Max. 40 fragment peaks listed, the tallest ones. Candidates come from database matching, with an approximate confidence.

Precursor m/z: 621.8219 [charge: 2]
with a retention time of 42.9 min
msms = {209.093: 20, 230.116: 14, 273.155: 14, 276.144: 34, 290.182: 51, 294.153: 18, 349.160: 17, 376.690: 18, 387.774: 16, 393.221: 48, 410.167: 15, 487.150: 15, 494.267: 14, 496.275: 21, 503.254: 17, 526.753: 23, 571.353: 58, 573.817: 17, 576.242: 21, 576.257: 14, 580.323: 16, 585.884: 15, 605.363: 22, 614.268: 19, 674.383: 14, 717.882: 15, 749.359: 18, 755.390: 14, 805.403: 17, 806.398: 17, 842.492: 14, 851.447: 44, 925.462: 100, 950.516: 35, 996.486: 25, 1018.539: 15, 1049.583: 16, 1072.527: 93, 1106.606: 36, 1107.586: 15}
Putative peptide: (+57.02)-IFANTESYLK
Certainty: tentative
Precursor neutral mass: 1241.629 Da
Interpreted peaks: 290.182 (a2) | 503.254 (b4) | 925.462 (y8) | 1072.527 (y9)

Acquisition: organism=Homo sapiens. Conditions of this sample: strain: FreeStyle 293-F; material: cells; treatment: biotinylated GCGR antagonist; dose: 1 µM; time: 10 min. Proteins were proteolysed with trypsin.